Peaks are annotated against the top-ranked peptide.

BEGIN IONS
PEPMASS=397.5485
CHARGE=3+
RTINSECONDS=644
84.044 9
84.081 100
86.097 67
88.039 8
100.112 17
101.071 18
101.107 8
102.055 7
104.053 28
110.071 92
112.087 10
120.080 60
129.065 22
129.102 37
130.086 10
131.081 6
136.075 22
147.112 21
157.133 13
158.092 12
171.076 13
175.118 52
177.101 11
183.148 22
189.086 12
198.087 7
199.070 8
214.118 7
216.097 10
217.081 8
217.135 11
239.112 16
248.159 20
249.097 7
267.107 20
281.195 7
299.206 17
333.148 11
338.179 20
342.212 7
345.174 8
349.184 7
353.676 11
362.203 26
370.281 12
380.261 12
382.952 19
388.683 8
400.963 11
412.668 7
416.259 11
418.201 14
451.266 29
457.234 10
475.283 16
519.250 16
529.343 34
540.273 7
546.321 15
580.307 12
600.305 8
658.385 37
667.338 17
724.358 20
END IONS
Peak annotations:
84.08 → imm(K-NH3)
86.10 → imm(L/I)
88.04 → imm(D)
101.11 → a1
129.10 → y1-H2O
130.09 → y1-NH3
147.11 → y1
248.16 → y2
342.21 → b3
345.17 → y3-NH3
362.20 → y3
457.23 → b4
475.28 → y4
540.27 → b5-H2O
546.32 → y5
Proposed peptides: {"KNVDTSAINTK": "secure"}
Elemental formula: C49H87N15O19 | Theoretical neutral mass: 1189.6303 Da | Matched intensity: 30% | Backbone bonds with an ion: 7 of 10 | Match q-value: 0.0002 | Observed mass: 1189.624 Da | Stretches of unproven order: K1-V3, T5-S6

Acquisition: The analysed material came from Nitrospira moscoviensis. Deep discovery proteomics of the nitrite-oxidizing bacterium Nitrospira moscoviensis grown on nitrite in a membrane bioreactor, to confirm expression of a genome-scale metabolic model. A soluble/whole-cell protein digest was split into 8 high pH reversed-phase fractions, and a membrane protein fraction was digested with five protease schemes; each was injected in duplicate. The sample: run type: fraction series; strain: M-1; genome: NZ_CP011801.1; material: cells; medium: NOB mineral salts medium with nitrite; setting: membrane bioreactor, steady state; extract: soluble protein fraction, high pH reversed-phase fractionated; fraction: high pH fraction 2. For digestion, trypsin was used. Instrument of acquisition: Q Exactive.